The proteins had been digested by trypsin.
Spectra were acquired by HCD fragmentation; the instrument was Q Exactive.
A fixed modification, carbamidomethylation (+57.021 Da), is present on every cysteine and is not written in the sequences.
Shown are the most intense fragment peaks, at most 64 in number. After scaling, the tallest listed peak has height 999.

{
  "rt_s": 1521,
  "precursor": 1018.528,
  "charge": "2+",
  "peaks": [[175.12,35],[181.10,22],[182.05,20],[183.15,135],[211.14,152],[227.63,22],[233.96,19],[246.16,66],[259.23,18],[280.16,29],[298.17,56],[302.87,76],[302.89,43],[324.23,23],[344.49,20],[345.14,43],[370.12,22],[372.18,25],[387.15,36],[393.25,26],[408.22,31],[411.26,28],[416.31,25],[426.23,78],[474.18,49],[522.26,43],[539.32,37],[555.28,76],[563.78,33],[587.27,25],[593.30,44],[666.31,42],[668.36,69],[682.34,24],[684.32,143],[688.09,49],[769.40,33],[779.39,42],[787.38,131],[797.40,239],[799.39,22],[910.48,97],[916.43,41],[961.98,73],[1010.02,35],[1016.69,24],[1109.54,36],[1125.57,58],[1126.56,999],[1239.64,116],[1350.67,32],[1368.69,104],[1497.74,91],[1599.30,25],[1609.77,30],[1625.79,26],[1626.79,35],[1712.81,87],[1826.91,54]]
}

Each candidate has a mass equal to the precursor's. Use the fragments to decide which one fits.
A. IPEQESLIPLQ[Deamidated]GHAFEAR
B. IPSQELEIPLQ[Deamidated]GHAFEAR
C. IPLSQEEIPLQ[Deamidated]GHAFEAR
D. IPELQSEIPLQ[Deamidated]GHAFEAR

(C)
Counting the matched b and y ions gives 14 for A, 18 for B, 21 for C and 15 for D.

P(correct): 0.99
Identified fragments:
y(1): 175.12
a(2): 183.15
b(2): 211.14
y(2): 246.16
int. PLS-H2O: 280.16
int. PLS: 298.17
b(3): 324.23
int. SQE: 345.14
int. EEI: 372.18
int. QEE: 387.15
b(4)-H2O: 393.25
b(4): 411.26
int. PLSQ: 426.23
int. SQEE: 474.18
y(4): 522.26
b(5): 539.32
y(10)-NH3++: 555.28
y(10)++: 563.78
y(5): 593.30
b(6): 668.36
int. PLSQEE: 684.32
a(7): 769.40
b(7)-H2O: 779.39
y(7): 787.38
b(7): 797.40
b(8): 910.48
y(8): 916.43
y(17)++: 961.98
precursor-NH3++: 1010.02
y(10)-NH3: 1109.54
y(10): 1126.56
y(11): 1239.64
y(12)-H2O: 1350.67
y(12): 1368.69
y(13): 1497.74
y(14): 1625.79
y(14) M+1: 1626.79
y(15): 1712.81